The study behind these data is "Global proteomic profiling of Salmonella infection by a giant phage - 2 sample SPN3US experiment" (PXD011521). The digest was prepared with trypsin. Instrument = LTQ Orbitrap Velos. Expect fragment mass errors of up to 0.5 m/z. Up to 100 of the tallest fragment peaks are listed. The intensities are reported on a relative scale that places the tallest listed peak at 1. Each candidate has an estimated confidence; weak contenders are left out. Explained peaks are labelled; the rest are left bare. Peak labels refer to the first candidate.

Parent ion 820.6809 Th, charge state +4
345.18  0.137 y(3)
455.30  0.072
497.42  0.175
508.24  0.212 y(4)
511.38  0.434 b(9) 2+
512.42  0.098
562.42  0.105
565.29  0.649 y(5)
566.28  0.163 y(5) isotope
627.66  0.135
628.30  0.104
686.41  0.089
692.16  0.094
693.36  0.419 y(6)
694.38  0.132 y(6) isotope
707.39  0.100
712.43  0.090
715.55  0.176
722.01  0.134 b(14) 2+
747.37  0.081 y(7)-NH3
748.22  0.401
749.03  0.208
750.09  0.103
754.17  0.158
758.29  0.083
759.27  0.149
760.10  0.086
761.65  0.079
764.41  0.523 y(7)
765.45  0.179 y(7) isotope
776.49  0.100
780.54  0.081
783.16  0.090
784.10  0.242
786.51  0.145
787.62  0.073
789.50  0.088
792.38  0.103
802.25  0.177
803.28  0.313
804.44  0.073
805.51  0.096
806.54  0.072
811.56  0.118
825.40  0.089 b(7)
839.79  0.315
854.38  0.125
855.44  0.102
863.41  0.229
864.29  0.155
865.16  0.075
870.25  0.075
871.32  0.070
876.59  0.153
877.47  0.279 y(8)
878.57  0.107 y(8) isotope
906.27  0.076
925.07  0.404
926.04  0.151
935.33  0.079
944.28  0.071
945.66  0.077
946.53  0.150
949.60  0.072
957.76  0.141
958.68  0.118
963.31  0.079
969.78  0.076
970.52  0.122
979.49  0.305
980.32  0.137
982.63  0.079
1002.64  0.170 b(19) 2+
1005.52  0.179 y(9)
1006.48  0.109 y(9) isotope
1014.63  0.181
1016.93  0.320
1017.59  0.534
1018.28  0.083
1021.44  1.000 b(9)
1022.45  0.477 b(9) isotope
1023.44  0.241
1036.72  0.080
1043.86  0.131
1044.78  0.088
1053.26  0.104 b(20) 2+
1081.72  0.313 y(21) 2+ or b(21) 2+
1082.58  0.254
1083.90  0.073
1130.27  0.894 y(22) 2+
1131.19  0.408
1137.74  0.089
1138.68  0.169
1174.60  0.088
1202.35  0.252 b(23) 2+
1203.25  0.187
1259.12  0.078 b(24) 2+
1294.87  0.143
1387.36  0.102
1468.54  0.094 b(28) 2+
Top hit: ILDAHM[+15.9949]QPVPPGVAGDLYLTGIQLAQGYLGR [50%]; ILDAH[+15.9949]MQPVPPGVAGDLYLTGIQLAQGYLGR [40%]
Same sequence; the site is what is uncertain.